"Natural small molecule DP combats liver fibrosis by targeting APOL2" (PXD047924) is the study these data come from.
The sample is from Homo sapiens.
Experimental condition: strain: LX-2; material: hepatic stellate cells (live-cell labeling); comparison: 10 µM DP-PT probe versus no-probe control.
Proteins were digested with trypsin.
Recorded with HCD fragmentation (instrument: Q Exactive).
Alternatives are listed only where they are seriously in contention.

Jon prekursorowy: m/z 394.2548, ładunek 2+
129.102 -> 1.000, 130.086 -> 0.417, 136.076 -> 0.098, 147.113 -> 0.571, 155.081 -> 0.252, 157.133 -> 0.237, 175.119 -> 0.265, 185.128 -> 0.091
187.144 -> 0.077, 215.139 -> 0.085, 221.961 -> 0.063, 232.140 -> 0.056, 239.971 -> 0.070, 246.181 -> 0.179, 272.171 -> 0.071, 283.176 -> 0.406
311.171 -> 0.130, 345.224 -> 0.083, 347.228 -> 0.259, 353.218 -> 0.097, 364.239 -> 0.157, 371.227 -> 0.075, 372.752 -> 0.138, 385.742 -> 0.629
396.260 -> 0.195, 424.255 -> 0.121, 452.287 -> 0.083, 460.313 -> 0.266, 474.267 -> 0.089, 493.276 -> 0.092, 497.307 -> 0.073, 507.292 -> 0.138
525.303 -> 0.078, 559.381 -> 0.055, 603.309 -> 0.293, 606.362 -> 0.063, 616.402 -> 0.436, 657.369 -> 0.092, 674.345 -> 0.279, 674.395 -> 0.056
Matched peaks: 129.102 = y1-18, 130.086 = y1-17, 147.113 = y1, 246.181 = y2, 311.171 = b3-17, 347.228 = y3, 371.227 = internal GVIT, 385.742 = p-17^2, 424.255 = b4-17, 460.313 = y4, 525.303 = b5-17, 559.381 = y5, 616.402 = y6
Leading candidate: (+43.01)-KGVITVK
Estimated confidence: 90%
PTMs: carbamylation on the N-terminus; Molecular formula: C35H66N10O10; Bonds covered: 6 of 6; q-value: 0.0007; Protein: 60 kDa heat shock protein, mitochondrial (HSPD1, P10809); Protein's organism: Homo sapiens; Measured neutral mass: 786.495 Da; Order taken from the database: none